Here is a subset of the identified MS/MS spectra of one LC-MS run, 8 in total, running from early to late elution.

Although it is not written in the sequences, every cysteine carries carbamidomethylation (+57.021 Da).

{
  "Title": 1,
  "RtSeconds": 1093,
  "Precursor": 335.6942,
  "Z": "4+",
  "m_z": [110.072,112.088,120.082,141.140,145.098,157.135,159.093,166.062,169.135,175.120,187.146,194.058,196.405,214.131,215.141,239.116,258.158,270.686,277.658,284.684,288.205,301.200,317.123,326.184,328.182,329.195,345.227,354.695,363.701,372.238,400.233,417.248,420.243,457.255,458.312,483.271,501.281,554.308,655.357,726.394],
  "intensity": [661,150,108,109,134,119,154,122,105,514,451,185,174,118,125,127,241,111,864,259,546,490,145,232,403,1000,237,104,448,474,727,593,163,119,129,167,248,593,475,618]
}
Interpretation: RTAATLATHELR
Reliability: 99%
Molecular formula: C56H98N20O18
Bonds covered: 10 of 11
Fragment ions:
Imm-H	110.072
Imm-R-NH3	112.088
y1	175.120
TL-CO internal	187.146
TL internal	215.141
TH internal	239.116
b2	258.158
y4²⁺	277.658
y2	288.205
a3	301.200
y5²⁺	328.182
b3	329.195
y6-H2O²⁺	354.695
y6²⁺	363.701
a4	372.238
b4	400.233
y3	417.248
y7²⁺	420.243
b5-H2O	483.271
b5	501.281
y4	554.308
y5	655.357
y6	726.394

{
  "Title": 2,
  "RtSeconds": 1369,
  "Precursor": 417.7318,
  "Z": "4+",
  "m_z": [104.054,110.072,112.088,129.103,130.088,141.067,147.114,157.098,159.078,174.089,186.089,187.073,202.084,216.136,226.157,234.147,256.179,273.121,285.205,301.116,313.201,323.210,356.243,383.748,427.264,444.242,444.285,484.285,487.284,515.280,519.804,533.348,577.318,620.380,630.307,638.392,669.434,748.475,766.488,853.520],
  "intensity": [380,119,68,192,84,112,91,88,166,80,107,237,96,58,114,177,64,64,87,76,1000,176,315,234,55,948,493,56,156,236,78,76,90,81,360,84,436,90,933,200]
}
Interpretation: RVGMADANSPPKPLSK
Reliability: 99%
Molecular formula: C71H122N22O22S
Bonds covered: 12 of 15
Fragment ions:
Imm-M	104.054
Imm-R-NH3	112.088
y1-H2O	129.103
y1-NH3	130.088
y1	147.114
VG internal	157.098
AD-CO internal	159.078
NS-CO internal	174.089
AN internal	186.089
AD internal	187.073
NS internal	202.084
y2-H2O	216.136
PK internal	226.157
y2	234.147
b2	256.179
ANS internal	273.121
a3	285.205
DAN internal	301.116
b3	313.201
PPK internal	323.210
y7²⁺	383.748
y8²⁺	427.264
b4	444.242
y4	444.285
y9²⁺	484.285
a5	487.284
b5	515.280
y10²⁺	519.804
PPKPL internal	533.348
y11²⁺	577.318
PPKPLS internal	620.380
b6	630.307
y6	669.434
y7-H2O	748.475
y7	766.488
y8	853.520

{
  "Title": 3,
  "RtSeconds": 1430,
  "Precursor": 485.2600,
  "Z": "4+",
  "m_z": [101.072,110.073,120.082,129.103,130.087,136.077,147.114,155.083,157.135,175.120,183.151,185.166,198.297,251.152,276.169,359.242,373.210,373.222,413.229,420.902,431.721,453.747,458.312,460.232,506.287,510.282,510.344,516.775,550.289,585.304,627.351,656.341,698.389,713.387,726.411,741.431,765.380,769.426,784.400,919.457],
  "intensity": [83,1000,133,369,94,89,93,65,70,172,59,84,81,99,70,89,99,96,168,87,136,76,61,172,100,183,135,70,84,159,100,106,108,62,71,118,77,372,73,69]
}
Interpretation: RDLIEAAHLGPGGTHHTR
Reliability: 99%
Molecular formula: C82H132N30O25
Bonds covered: 11 of 17
Fragment ions:
Imm-H	110.073
GP internal	155.083
y1	175.120
HL internal	251.152
y2	276.169
y3	413.229
y8²⁺	431.721
b8²⁺	453.747
y9²⁺	460.232
y10²⁺	516.775
y4	550.289
y11²⁺	585.304
b5	627.351
y13²⁺	656.341
b6	698.389
a7	741.431
y7	765.380
b7	769.426
y9	919.457

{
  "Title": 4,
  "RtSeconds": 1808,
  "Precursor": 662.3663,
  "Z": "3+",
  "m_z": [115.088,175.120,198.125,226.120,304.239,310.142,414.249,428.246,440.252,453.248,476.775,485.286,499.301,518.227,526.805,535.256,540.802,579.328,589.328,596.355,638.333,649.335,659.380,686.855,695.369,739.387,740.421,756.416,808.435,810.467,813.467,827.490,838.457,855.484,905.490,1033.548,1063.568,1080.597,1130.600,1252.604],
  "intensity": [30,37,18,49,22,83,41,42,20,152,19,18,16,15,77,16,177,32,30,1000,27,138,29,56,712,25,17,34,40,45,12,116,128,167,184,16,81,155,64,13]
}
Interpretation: RRAVESGVPQPPDPPVQR
Reliability: 90%
Molecular formula: C85H141N29O26
Bonds covered: 8 of 17
Fragment ions:
y1	175.120
PQ-CO internal	198.125
PQ internal	226.120
PPD internal	310.142
b8²⁺	428.246
y8²⁺	453.248
b9²⁺	476.775
y4	499.301
PQPPD internal	535.256
b10²⁺	540.802
y5-NH3	579.328
b11²⁺	589.328
y5	596.355
b13-NH3²⁺	686.855
b13²⁺	695.369
b7-NH3	739.387
b7	756.416
y7	808.435
a8	827.490
b8-NH3	838.457
b8	855.484
y8	905.490
y9	1033.548
b10-NH3	1063.568
b10	1080.597
y10	1130.600

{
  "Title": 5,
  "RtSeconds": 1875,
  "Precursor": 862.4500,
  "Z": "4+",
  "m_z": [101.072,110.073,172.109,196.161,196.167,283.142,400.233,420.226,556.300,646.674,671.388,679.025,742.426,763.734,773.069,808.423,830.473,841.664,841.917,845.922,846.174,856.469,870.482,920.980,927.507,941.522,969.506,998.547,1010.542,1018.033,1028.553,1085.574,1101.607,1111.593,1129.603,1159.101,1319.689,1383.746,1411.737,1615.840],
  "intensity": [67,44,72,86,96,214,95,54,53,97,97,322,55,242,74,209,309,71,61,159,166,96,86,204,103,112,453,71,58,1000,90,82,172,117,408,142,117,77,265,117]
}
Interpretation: LRAQTTAQASTPGQPPPQPQAPSHAAGQSALPQR at M+1
Reliability: 90%
Molecular formula: C146H237N49O48
Bonds covered: 15 of 33
Fragment ions:
Imm-Q	101.072
Imm-H	110.073
PGQ internal	283.142
y3	400.233
y8-NH3²⁺	420.226
b11-H2O²⁺	556.300
y19³⁺	646.674
b6	671.388
y20³⁺	679.025
b7	742.426
y23³⁺	773.069
y16²⁺	808.423
y8	856.469
b8	870.482
y18²⁺	920.980
y9	927.507
b9	941.522
y19²⁺	969.506
y10	998.547
b10-H2O	1010.542
y20²⁺	1018.033
b10	1028.553
a11	1101.607
b11-H2O	1111.593
b11	1129.603
y23²⁺	1159.101
y13	1319.689
a14	1383.746
b14	1411.737
y16	1615.840

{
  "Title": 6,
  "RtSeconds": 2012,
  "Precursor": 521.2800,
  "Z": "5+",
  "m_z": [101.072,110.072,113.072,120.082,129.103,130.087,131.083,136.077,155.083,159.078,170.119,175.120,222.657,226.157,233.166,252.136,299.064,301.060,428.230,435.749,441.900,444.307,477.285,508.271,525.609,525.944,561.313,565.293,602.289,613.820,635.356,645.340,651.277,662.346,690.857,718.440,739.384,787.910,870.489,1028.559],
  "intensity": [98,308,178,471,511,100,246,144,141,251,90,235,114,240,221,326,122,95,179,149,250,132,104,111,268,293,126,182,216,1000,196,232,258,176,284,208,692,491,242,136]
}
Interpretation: GTPKPPGPPAQPPGPPNASSNPDLRR
Reliability: 90%
Molecular formula: C113H180N36O35
Bonds covered: 11 of 25
Fragment ions:
Imm-Q	101.072
a2	131.083
PG internal	155.083
b2	159.078
y1	175.120
y3²⁺	222.657
PK internal	226.157
PPG internal	252.136
y12³⁺	441.900
y3	444.307
PKPPG internal	477.285
y9²⁺	508.271
y15³⁺	525.609
y15³⁺+i	525.944
y10²⁺	565.293
y11²⁺	613.820
b7	635.356
y12²⁺	662.346
y13²⁺	690.857
y14²⁺	739.384
y15²⁺	787.910
b11	1028.559

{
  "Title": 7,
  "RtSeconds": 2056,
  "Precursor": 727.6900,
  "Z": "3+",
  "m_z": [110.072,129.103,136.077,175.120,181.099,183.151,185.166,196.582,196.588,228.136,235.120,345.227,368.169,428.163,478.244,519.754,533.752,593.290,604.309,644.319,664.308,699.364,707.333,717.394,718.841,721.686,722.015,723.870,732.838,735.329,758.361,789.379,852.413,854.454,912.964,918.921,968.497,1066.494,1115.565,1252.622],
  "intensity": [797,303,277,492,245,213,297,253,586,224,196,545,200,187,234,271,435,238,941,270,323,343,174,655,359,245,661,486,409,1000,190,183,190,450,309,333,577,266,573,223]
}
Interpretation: GRTYPCPPHFNHLGSDVAR
Reliability: 99%
Molecular formula: C95H141N31O27S
Bonds covered: 10 of 18
Fragment ions:
Imm-H	110.072
Imm-Y	136.077
y1	175.120
PH internal	235.120
y3	345.227
b6²⁺	368.169
b4	478.244
b9²⁺	533.752
PPHFN internal	593.290
y6	604.309
b11²⁺	664.308
a6	707.333
y7	717.394
precursor-H2O³⁺	721.686
precursor-NH3³⁺	722.015
y13²⁺	723.870
b12²⁺	732.838
b6	735.329
b13²⁺	789.379
y15²⁺	852.413
y8	854.454
b16²⁺	918.921
y9	968.497
b9	1066.494
y10	1115.565
y11	1252.622

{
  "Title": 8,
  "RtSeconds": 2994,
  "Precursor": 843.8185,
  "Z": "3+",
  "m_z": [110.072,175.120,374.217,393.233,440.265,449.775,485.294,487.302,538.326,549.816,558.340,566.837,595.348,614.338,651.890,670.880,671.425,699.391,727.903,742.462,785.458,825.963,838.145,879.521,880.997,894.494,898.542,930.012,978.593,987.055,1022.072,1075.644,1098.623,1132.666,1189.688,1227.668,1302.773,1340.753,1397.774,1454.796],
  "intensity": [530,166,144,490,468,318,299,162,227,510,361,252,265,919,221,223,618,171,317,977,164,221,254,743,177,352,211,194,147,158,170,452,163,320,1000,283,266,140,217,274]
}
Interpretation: HRLVHAALAEELGGPVHALAIQAR
Reliability: 99%
Molecular formula: C112H185N37O30
Bonds covered: 16 of 23
Fragment ions:
Imm-H	110.072
y1	175.120
y3	374.217
b7²⁺	393.233
y8²⁺	440.265
b8²⁺	449.775
b9²⁺	485.294
y4	487.302
y10²⁺	538.326
b10²⁺	549.816
y5	558.340
y11²⁺	566.837
y12²⁺	595.348
b11²⁺	614.338
y13²⁺	651.890
b12²⁺	670.880
y6	671.425
b13²⁺	699.391
b14²⁺	727.903
y7	742.462
b7	785.458
b16²⁺	825.963
precursor-NH3³⁺	838.145
y8	879.521
b17²⁺	894.494
b8	898.542
b18²⁺	930.012
y9	978.593
b20²⁺	1022.072
y10	1075.644
b10	1098.623
y11	1132.666
y12	1189.688
b11	1227.668
y13	1302.773
b12	1340.753
b13	1397.774
b14	1454.796

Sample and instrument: The sample was taken from Homo sapiens. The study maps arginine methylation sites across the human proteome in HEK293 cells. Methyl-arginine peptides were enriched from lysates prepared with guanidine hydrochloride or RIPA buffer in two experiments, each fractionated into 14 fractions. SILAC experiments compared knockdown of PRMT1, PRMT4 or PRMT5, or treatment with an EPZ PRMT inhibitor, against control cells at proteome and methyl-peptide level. Conditions of this sample: strain: HEK293; material: cells; fraction: 04. The protein sample was treated with trypsin for digestion. Fragmentation was done with HCD.